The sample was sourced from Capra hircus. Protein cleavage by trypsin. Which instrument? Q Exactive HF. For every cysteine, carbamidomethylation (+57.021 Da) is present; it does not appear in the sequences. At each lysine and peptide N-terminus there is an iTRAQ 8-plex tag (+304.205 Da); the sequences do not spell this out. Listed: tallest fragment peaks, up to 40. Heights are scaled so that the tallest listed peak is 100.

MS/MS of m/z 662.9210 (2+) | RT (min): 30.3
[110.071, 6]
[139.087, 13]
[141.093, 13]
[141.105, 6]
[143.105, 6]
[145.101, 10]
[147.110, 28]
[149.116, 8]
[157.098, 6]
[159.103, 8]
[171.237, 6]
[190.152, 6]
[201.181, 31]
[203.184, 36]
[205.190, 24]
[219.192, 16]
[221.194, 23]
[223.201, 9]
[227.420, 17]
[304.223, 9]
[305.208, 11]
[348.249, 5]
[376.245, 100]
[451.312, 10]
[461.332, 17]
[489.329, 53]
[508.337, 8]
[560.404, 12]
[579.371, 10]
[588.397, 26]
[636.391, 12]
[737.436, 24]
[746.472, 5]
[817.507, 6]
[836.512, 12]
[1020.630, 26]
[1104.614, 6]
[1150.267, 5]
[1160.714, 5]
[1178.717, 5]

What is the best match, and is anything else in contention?
1. ALVTGAGK, 99%

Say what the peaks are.
tag ion (305.21); a1+ (348.25); b1+ (376.25); y1+ (451.31); a2+ (461.33); b2+ (489.33); y2+ (508.34); a3+ (560.40); y3+ (579.37); b3+ (588.40); y4+ (636.39); y5+ (737.44); b5+ (746.47); b6+ (817.51); y6+ (836.51)